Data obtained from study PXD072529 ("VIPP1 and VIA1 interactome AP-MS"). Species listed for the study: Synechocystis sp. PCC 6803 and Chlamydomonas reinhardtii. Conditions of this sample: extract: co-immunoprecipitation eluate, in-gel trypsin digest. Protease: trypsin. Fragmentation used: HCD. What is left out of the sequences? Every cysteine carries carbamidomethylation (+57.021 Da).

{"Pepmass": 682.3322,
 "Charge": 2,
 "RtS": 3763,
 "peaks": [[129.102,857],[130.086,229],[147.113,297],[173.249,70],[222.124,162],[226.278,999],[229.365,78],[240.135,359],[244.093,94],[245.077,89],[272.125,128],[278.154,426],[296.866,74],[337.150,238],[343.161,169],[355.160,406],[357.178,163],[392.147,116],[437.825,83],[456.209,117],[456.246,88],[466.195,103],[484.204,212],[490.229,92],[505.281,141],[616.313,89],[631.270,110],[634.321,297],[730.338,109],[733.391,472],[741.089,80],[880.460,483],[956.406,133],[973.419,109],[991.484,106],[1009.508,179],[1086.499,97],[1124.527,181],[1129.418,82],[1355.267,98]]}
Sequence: (-18.01)-EKDEFVENIMK - 0.75
Labelled peaks: 129.10 (y1-H2O), 130.09 (y1-NH3), 147.11 (y1), 222.12 (b2-H2O), 240.14 (b2), 244.09 (internal EN), 245.08 (internal DE), 278.15 (y2), 337.15 (b3-H2O), 343.16 (internal VEN), 355.16 (b3), 357.18 (internal ENI), 392.15 (internal DEF), 456.21 (a4), 456.25 (internal VENI), 466.20 (b4-H2O), 484.20 (b4), 490.23 (internal FVEN), 505.28 (y4), 616.31 (y5-H2O), 631.27 (b5), 634.32 (y5), 730.34 (b6), 733.39 (y6), 880.46 (y7), 956.41 (b8-NH3), 973.42 (b8), 991.48 (y8-H2O), 1009.51 (y8), 1086.50 (b9), 1124.53 (y9)